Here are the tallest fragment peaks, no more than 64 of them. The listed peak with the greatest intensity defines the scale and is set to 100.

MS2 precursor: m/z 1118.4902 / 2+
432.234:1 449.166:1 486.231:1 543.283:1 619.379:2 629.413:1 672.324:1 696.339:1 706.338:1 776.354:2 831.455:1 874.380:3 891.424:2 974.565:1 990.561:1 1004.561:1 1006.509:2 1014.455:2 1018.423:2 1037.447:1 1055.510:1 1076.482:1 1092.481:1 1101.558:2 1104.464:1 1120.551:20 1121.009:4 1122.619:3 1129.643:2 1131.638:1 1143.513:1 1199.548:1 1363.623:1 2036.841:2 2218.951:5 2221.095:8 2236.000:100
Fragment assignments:
m/z 543.28: b5
m/z 672.32: b6
m/z 696.34: y5
m/z 874.38: b8
m/z 1014.46: y7
m/z 1018.42: y16++
m/z 1037.45: b9
m/z 1199.55: y9
m/z 2236.00: prec
Proposed sequence: TVNDLEDSYGQQW(kyn)TYEQR
ID confidence: low, 40%
Measured neutral mass: 2234.966 Da

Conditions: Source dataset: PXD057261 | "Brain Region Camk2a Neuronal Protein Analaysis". Source organism: Mus musculus. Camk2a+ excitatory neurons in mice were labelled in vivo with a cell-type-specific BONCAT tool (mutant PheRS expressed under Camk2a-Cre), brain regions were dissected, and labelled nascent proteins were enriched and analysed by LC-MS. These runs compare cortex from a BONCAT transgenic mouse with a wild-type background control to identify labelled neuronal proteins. The sample: extract: BONCAT-labelled protein enrichment (DBCO beads). The proteins had been digested by trypsin. The data come from timsTOF Pro.